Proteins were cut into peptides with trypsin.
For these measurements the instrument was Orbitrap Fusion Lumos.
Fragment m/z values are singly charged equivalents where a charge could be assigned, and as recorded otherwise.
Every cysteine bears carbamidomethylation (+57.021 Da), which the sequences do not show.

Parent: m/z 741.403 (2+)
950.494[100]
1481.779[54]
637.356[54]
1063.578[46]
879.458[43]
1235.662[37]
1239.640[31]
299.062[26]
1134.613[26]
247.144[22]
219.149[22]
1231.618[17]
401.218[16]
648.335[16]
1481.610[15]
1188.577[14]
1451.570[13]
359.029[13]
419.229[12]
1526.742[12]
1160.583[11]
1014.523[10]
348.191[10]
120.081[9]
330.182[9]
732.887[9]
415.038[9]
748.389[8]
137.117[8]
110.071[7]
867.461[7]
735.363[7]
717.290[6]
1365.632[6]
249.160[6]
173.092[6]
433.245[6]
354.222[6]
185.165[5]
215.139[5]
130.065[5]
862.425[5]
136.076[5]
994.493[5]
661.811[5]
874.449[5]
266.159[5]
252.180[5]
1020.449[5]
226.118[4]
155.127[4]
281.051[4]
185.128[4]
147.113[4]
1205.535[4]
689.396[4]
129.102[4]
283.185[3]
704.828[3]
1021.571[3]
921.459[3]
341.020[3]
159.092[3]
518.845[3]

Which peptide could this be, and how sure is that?
  VFTAIANQPWAQK[Label:13C(6)15N(2)] [high, 99%]

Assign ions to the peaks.
120.081  Imm-F
137.117  y(1)-H2O+
155.127  y(1)+
159.092  Imm-W
173.092  internal TA
185.128  internal AI
219.149  a(2)+
226.118  internal QP
247.144  b(2)+
266.159  y(2)-NH3+
283.185  y(2)+
330.182  b(3)-H2O+
348.191  b(3)+
354.222  y(3)+
401.218  b(4)-H2O+
419.229  b(4)+
433.245  internal FTAI
637.356  y(5)+
732.887  p-NH3++
748.389  y(6)-NH3+
862.425  y(7)-NH3+
879.458  y(7)+
950.494  y(8)+
1063.578  y(9)+
1134.613  y(10)+
1235.662  y(11)+